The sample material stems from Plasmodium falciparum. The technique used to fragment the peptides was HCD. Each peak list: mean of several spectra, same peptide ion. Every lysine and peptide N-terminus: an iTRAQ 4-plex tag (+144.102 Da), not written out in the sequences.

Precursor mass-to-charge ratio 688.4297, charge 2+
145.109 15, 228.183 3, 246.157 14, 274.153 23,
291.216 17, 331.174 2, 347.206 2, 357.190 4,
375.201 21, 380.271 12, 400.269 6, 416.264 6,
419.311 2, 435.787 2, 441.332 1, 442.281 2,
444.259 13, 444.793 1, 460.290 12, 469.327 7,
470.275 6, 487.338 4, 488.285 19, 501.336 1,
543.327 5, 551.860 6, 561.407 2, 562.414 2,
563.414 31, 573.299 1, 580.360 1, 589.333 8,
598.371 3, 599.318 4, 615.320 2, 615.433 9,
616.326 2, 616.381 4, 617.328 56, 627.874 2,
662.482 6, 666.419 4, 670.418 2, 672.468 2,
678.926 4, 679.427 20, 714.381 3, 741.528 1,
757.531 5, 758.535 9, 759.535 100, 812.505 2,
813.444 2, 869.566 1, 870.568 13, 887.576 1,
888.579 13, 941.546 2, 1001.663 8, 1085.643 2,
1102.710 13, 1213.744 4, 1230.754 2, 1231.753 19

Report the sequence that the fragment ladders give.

Converting the precursor at m/z 688.4297 (2+) to neutral mass gives 1374.845 Da.

From a start of water plus a proton (19.018), the y ions read from the C-terminal end:
y1 291.216: +272.198 = K(+144.10)
y2 563.414: +272.198 = K(+144.10)
y3 662.482: +99.068 = V
y4 759.535: +97.053 = P
y5 888.579: +129.044 = E
y6 1001.663: +113.084 = L/I
y7 1102.710: +101.047 = T
The whole peptide (MH+) lies 273.14 above the last y ion, matching E with the terminal +144.10

b ladder as read from the N-terminus, with a proton (1.007) as the base:
b1 274.153: +273.146 = E with the terminal +144.10
b2 375.201: +101.048 = T
b3 488.285: +113.084 = L/I
b4 617.328: +129.043 = E
b5 714.381: +97.053 = P
b6 813.444: +99.063 = V
b7 1085.643: +272.199 = K(+144.10)
Delta mass, final b ion to full peptide (MH+ minus water): 272.20 = K(+144.10)

The spectrum matches ETLEPVKK, whose calculated mass is 1374.845 Da. Caveat: nothing in these steps tells L from I.

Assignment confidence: 0.99
Ions assigned: 145.109 (whole tag) | 246.157 (a1) | 274.153 (b1) | 291.216 (y1) | 347.206 (a2) | 357.190 (b2-18) | 375.201 (b2) | 380.271 (y4^2) | 435.787 (y5-18^2) | 444.793 (y5^2) | 460.290 (a3) | 469.327 (internal-PVK) | 470.275 (b3-18) | 488.285 (b3) | 501.336 (y6^2) | 543.327 (b7^2) | 551.860 (y7^2) | 563.414 (y2) | 589.333 (a4) | 598.371 (internal-EPVK) | 599.318 (b4-18) | 617.328 (b4) | 662.482 (y3) | 679.427 (prec-18^2) | 714.381 (b5) | 741.528 (y4-18) | 759.535 (y4) | 813.444 (b6) | 870.568 (y5-18) | 888.579 (y5) | 1001.663 (y6) | 1085.643 (b7) | 1102.710 (y7)